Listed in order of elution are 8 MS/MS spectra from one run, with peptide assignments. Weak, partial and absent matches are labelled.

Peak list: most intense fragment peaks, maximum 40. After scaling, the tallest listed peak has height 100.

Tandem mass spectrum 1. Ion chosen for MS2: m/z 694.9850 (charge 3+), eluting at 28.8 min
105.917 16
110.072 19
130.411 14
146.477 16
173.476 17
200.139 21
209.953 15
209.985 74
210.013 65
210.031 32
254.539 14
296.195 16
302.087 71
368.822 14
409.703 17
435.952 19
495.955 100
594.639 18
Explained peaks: none
Call: none found

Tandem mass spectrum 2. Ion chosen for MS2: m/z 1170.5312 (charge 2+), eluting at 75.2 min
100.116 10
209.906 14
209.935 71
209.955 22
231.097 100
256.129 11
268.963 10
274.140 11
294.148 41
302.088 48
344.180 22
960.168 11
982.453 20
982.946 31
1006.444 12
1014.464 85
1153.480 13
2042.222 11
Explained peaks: none
Call: unassigned

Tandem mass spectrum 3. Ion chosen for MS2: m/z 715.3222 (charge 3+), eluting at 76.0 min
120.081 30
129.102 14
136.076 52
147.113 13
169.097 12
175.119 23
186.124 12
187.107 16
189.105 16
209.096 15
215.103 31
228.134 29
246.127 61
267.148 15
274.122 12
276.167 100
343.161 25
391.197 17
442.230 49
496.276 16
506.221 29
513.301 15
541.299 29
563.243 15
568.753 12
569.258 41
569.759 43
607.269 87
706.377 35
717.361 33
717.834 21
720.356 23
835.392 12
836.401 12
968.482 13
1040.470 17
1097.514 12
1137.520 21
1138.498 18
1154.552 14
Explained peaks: none
Call: no reliable match

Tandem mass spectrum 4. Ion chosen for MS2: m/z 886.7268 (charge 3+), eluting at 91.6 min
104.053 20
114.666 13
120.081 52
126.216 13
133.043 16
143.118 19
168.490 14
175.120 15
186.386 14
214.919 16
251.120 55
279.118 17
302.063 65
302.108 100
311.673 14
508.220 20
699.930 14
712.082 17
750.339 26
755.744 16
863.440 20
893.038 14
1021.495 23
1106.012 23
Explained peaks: 508.220 = y4, 750.339 = y6 +EI, 863.440 = y7 +L, 1021.495 = y9 +GT, 279.118 = b2 +MF, 251.120 = a2, 104.053 = Imm-M, 120.081 = Imm-F, 133.043 = Imm-C(cam)
Call: MFEDGEHSLGLC[Carbamidomethyl]FNGTLEINC[Carbamidomethyl]SK
Confidence: 60%
Runners-up: something else, probability 40%

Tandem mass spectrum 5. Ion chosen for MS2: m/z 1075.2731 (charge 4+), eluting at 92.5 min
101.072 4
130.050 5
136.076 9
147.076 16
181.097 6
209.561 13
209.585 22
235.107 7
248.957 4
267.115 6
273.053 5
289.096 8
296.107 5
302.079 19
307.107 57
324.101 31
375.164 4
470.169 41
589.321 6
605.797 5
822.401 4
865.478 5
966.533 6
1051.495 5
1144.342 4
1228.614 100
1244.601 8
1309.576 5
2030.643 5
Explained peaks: none
Call: unassigned

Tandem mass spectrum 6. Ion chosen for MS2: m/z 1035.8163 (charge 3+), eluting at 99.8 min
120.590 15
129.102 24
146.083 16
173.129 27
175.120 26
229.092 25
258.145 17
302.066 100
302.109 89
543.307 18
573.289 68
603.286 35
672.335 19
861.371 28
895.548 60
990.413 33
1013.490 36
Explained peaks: none
Call: not identified

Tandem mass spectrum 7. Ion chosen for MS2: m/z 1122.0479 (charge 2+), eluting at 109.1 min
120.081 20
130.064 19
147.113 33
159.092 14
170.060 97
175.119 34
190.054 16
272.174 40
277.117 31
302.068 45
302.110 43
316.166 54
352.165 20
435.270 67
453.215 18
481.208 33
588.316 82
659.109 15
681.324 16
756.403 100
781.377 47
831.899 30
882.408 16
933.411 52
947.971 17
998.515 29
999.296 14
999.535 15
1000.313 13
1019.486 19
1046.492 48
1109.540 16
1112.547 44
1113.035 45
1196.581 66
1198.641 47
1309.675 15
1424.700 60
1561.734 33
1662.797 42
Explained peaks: none
Call: no reliable match
A peptide near this m/z would explain some peaks: GFFEVTHDISNLTC[Carbamidomethyl]ADFLR (2+), giving 175.119 = y1, 352.165 = b3, 435.270 = y3, 481.208 = b4, 681.324 = b6, 882.408 = y7, 933.411 = b8, 1046.492 = b9, 1109.540 = y9, 1561.734 = y13, 1662.797 = y14

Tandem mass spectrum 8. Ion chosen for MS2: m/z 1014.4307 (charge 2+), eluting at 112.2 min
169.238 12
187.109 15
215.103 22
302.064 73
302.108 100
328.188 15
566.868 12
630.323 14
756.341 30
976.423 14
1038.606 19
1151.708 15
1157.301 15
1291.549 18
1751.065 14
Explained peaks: 976.423 = y7, 215.103 = b2 +DV, 328.188 = b3 +L, 1291.549 = y10-CH4SO, 187.109 = a2
Call: DVLDMVM[Oxidation]MTQYFDTM[Oxidation]R
Confidence: 25%
Runners-up: DVLDMVMM[Oxidation]TQYFDTM[Oxidation]R, probability 15%; DVLDM[Oxidation]VMMTQYFDTM[Oxidation]R, probability 10%; something else, probability 50%
These differ only in where the modification sits.

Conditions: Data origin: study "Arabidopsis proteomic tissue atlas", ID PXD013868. Species sampled: Arabidopsis thaliana. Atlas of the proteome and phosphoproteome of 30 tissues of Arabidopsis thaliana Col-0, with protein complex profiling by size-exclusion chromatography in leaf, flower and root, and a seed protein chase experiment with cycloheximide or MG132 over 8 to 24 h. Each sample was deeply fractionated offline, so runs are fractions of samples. Sample details: strain: Columbia-0; genotype: wild type. Proteolysis was carried out with trypsin. The instrument was Q Exactive HF, and the fragmentation method was HCD.